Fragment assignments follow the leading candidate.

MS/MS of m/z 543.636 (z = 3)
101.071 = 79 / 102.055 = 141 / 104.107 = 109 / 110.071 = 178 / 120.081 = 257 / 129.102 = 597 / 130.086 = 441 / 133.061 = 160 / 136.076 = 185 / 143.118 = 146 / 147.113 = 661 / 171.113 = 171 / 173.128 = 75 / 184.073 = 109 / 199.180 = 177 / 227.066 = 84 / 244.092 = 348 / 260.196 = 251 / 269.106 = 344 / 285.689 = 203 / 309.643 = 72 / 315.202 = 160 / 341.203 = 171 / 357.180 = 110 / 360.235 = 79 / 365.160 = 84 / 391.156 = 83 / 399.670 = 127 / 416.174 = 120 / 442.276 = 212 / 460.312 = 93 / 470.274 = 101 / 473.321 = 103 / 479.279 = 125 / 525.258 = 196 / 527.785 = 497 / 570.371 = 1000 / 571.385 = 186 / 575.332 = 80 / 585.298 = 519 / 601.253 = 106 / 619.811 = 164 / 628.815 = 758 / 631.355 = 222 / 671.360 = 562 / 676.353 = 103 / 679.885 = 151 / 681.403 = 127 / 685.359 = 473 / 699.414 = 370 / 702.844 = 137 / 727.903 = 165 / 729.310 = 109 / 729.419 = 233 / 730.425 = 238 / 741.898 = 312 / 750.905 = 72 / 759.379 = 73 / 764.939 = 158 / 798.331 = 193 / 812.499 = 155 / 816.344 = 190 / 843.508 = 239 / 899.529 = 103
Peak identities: 628.815 is b11^2 | 147.113 is y1 | 129.102 is y1-H2O | 585.298 is b10^2 | 527.785 is b9^2 | 685.359 is b12^2 | 130.086 is y1-NH3 | 741.898 is b13^2 | 260.196 is y2 | 619.811 is b11-H2O^2 | 102.055 is imm E | 676.353 is b12-H2O^2 | 470.274 is b8^2 | 460.312 is y4
Top candidate: RIARELAEDDSILK
Estimated confidence: fairly high, 90%
Modified residues: none
Molecular formula: C69H121N21O24
Bond coverage: 6 of 13
Protein: ATP synthase F(0) complex subunit e, mitochondrial (ATP5ME, P56385)
Residues: 56-69
Organism: Homo sapiens
Precursor neutral mass: 1627.886 Da
Stretches of unproven order: R1-E8
Another precursor seems to contribute: MHFANQSIEPLGRK [z=3] - 269.106 is b2 | 360.235 is y3 | 416.174 is b3 | 473.321 is y4 | 570.371 is y5 | 601.253 is b5 | 699.414 is y6 | 729.310 is b6 | 812.499 is y7 | 816.344 is b7 | 899.529 is y8

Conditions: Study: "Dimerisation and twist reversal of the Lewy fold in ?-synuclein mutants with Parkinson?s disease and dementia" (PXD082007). The specimen is from Homo sapiens. The sample: material: brain; extract: sarkosyl-insoluble fraction; clinical group: Parkinson's disease; method: label-free LC-MS/MS, Q Exactive Plus. Proteins were proteolysed with trypsin. Fragmentation mode: HCD.